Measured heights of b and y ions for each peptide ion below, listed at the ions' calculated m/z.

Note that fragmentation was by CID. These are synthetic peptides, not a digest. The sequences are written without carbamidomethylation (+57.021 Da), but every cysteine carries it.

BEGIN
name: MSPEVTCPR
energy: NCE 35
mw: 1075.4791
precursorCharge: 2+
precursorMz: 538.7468
m/e,rel. int.,annotation
429.711,1.00,y7²⁺
858.414,0.08,y7
533.250,0.06,y4
432.202,0.03,y3
473.227,0.03,y8²⁺
632.318,0.03,y5
219.080,0.02,b2
272.172,0.02,y2
445.175,0.02,b4
645.291,0.02,b6
761.361,0.02,y6
805.322,0.02,b7
945.446,0.01,y8
END

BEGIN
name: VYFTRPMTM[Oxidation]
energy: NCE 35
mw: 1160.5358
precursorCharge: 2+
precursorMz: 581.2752
m/e,rel. int.,annotation
899.411,1.00,y7
263.139,0.41,b2
495.194,0.31,y4
667.356,0.30,b5
752.343,0.30,y6
450.209,0.14,y7²⁺
996.497,0.14,b8
651.295,0.13,y5
410.207,0.09,b3
531.741,0.07,y8²⁺
511.255,0.06,b4
498.752,0.04,b8²⁺
267.101,0.03,y2
398.141,0.03,y3
448.228,0.03,b7²⁺
895.449,0.03,b7
166.053,0.02,y1
1062.475,0.02,y8
END

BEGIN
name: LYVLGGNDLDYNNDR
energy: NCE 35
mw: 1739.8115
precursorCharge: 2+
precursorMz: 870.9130
m/e,rel. int.,annotation
1252.519,1.00,y11
732.839,0.60,y13²⁺
683.305,0.49,y12²⁺
796.322,0.44,y6
681.295,0.40,y5
1365.603,0.40,y12
1195.497,0.39,y10
518.232,0.30,y4
376.223,0.27,b3
909.406,0.23,y7
1060.531,0.21,b10
1024.433,0.20,y8
1138.476,0.15,y9
277.155,0.14,b2
832.420,0.13,b8
814.371,0.11,y14²⁺
489.307,0.10,b4
1223.594,0.10,b11
945.504,0.09,b9
546.329,0.08,b5
404.189,0.07,y3
626.763,0.05,y11²⁺
1464.671,0.05,y13
717.393,0.04,b7
1337.637,0.04,b12
1566.707,0.04,b14
603.350,0.03,b6
290.146,0.02,y2
1451.680,0.02,b13
END

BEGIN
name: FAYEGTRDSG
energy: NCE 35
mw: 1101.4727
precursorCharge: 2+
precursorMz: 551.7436
m/e,rel. int.,annotation
592.269,1.00,y6
884.374,0.88,y8
442.691,0.85,y8²⁺
721.311,0.64,y7
511.219,0.45,b4
514.228,0.35,b9²⁺
219.113,0.33,b2
535.247,0.24,y5
382.176,0.21,b3
434.199,0.21,y4
825.389,0.14,b7
470.712,0.12,b8²⁺
940.416,0.09,b8
478.209,0.08,y9²⁺
955.412,0.08,y9
361.159,0.05,y7²⁺
568.240,0.05,b5
278.098,0.03,y3
669.288,0.03,b6
413.198,0.02,b7²⁺
END

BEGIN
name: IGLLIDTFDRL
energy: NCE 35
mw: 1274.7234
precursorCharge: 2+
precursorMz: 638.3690
m/e,rel. int.,annotation
766.373,1.00,y6
879.457,0.73,y7
397.281,0.39,b4
510.365,0.39,b5
572.822,0.37,b10²⁺
550.298,0.27,y4
284.197,0.24,b3
992.541,0.22,y8
651.346,0.20,y5
553.316,0.18,y9²⁺
581.827,0.16,y10²⁺
403.230,0.10,y3
625.392,0.10,b6
496.774,0.06,y8²⁺
726.440,0.06,b7
1162.647,0.06,y10
288.203,0.04,y2
873.508,0.04,b8
1105.625,0.04,y9
326.177,0.02,y5²⁺
988.535,0.02,b9
END

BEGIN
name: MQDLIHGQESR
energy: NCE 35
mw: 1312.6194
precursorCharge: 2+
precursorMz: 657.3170
m/e,rel. int.,annotation
713.333,1.00,y6
576.274,0.57,y5
826.417,0.33,y7
738.360,0.28,b6
375.133,0.21,b3
1054.528,0.21,y9
1052.483,0.18,b9
488.217,0.16,b4
939.501,0.15,y8
262.151,0.14,y2
527.767,0.12,y9²⁺
601.301,0.11,b5
470.254,0.10,y8²⁺
357.170,0.08,y6²⁺
519.252,0.08,y4
260.106,0.07,b2
591.797,0.06,y10²⁺
391.194,0.05,y3
795.382,0.04,b7
923.440,0.04,b8
1139.515,0.03,b10
413.712,0.02,y7²⁺
398.195,0.01,b7²⁺
END

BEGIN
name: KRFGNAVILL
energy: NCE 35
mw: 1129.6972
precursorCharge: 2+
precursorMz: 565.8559
m/e,rel. int.,annotation
500.309,1.00,b9²⁺
443.767,0.47,b8²⁺
886.526,0.23,b8
773.442,0.14,b7
245.186,0.07,y2
358.270,0.04,y3
387.224,0.04,b7²⁺
999.610,0.03,b9
285.203,0.02,b2
603.336,0.02,b5
674.373,0.02,b6
489.293,0.01,b4
501.808,0.01,y9²⁺
END

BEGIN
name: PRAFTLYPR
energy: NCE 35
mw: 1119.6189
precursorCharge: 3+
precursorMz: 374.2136
m/e,rel. int.,annotation
435.235,1.00,y3
272.172,0.66,y2
343.703,0.45,b6²⁺
573.314,0.26,b5
686.398,0.23,b6
425.235,0.21,b7²⁺
548.319,0.19,y4
218.121,0.16,y3²⁺
287.161,0.16,b5²⁺
136.589,0.13,y2²⁺
472.267,0.12,b4
274.663,0.11,y4²⁺
175.119,0.03,y1
236.637,0.03,b4²⁺
325.198,0.03,b3
473.761,0.03,b8²⁺
254.161,0.02,b2
649.367,0.01,y5
END

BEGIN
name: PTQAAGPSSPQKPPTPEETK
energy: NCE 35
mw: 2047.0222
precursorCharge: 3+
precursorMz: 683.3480
m/e,rel. int.,annotation
790.402,1.00,y15²⁺
898.452,0.62,y8
825.920,0.46,y16²⁺
861.439,0.33,y17²⁺
761.891,0.28,y14²⁺
449.729,0.25,y8²⁺
626.333,0.22,y11²⁺
469.241,0.21,b5
925.468,0.19,y18²⁺
603.298,0.11,y5
669.849,0.11,y12²⁺
801.399,0.11,y7
900.942,0.11,b18²⁺
1022.490,0.10,b11
398.203,0.09,b4
797.379,0.08,b9
513.777,0.07,y9²⁺
248.160,0.06,y2
526.262,0.06,b6
624.323,0.06,b13²⁺
1150.585,0.06,b12
577.806,0.05,y10²⁺
951.466,0.05,b19²⁺
575.796,0.04,b12²⁺
623.315,0.04,b7
894.432,0.04,b10
1026.547,0.04,y9
327.166,0.03,b3
506.246,0.03,y4
710.347,0.03,b8
713.365,0.03,y13²⁺
771.899,0.03,b16²⁺
836.420,0.03,b17²⁺
199.108,0.02,b2
377.203,0.02,y3
401.203,0.02,y7²⁺
704.346,0.02,y6
1251.658,0.02,y11
302.153,0.01,y5²⁺
723.373,0.01,b15²⁺
975.992,0.01,y19²⁺
END

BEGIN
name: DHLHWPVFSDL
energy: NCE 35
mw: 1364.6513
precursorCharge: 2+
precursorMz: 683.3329
m/e,rel. int.,annotation
617.786,1.00,b10²⁺
885.437,0.70,b7
560.272,0.45,b9²⁺
625.819,0.45,y10²⁺
516.756,0.40,b8²⁺
1032.505,0.40,b8
503.236,0.35,b4
689.315,0.35,b5
481.229,0.30,y4
863.430,0.20,y7
443.222,0.15,b7²⁺
786.368,0.15,b6
253.093,0.10,b2
334.161,0.10,y3
366.177,0.10,b3
580.298,0.10,y5
1000.489,0.10,y8
1113.573,0.10,y9
247.129,0.05,y2
557.290,0.05,y9²⁺
1119.537,0.05,b9
END

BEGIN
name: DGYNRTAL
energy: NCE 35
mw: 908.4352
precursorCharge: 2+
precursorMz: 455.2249
m/e,rel. int.,annotation
389.678,1.00,b7²⁺
778.348,0.71,b7
574.331,0.45,y5
369.201,0.37,y6²⁺
707.311,0.25,b6
606.263,0.24,b5
203.139,0.16,y2
336.119,0.13,b3
737.394,0.13,y6
173.056,0.11,b2
304.187,0.11,y3
132.102,0.10,y1
460.288,0.08,y4
397.711,0.07,y7²⁺
354.159,0.06,b6²⁺
794.416,0.05,y7
END

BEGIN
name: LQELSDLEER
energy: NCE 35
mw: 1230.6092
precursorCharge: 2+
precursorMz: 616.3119
m/e,rel. int.,annotation
990.474,1.00,y8
748.347,0.43,y6
861.431,0.33,y7
242.150,0.29,b2
371.193,0.18,b3
484.277,0.14,b4
661.315,0.13,y5
433.204,0.09,y3
304.162,0.07,y2
546.288,0.07,y4
559.770,0.07,y9²⁺
571.309,0.05,b5
928.462,0.05,b8
686.336,0.04,b6
799.420,0.04,b7
1057.505,0.03,b9
END

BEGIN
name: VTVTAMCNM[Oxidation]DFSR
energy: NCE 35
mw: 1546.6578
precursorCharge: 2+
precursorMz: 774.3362
m/e,rel. int.,annotation
1076.396,1.00,y8
945.355,0.80,y7
674.278,0.69,y11²⁺
1147.433,0.49,y9
1248.481,0.39,y10
785.325,0.32,y6
624.744,0.25,y10²⁺
524.246,0.24,y4
409.219,0.17,y3
671.282,0.13,y5
262.151,0.12,y2
724.802,0.12,y12²⁺
1286.521,0.12,b11
1024.426,0.11,b9
472.277,0.10,b5
538.702,0.10,y8²⁺
603.317,0.10,b6
1139.453,0.10,b10
401.239,0.09,b4
574.220,0.06,y9²⁺
763.348,0.06,b7
877.391,0.06,b8
1373.553,0.05,b12
473.181,0.04,y7²⁺
1347.549,0.04,y11
300.192,0.02,b3
END

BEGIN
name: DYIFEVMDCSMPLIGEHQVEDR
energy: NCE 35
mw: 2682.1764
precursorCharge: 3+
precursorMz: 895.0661
m/e,rel. int.,annotation
1146.508,1.00,y19²⁺
958.919,0.93,y16²⁺
1008.453,0.61,y17²⁺
646.833,0.53,y11²⁺
1072.974,0.48,y18²⁺
835.885,0.44,y14²⁺
755.870,0.41,y13²⁺
767.361,0.26,b6
712.354,0.20,y12²⁺
668.293,0.12,b5
392.182,0.11,b3
485.223,0.11,y8²⁺
1203.050,0.11,y20²⁺
1173.459,0.10,b9
969.438,0.09,y8
1013.428,0.08,b8
1292.659,0.06,y11
539.250,0.05,b4
783.374,0.05,y6
1391.532,0.05,b11
279.098,0.04,b2
541.765,0.04,y9²⁺
1260.491,0.04,b10
1082.522,0.03,y9
898.401,0.02,b7
1019.441,0.02,b17²⁺
1083.471,0.02,b18²⁺
1714.753,0.02,b14
290.146,0.01,y2
419.188,0.01,y3
518.257,0.01,y4
598.307,0.01,y10²⁺
912.417,0.01,y7
1197.526,0.01,b20²⁺
1255.040,0.01,b21²⁺
END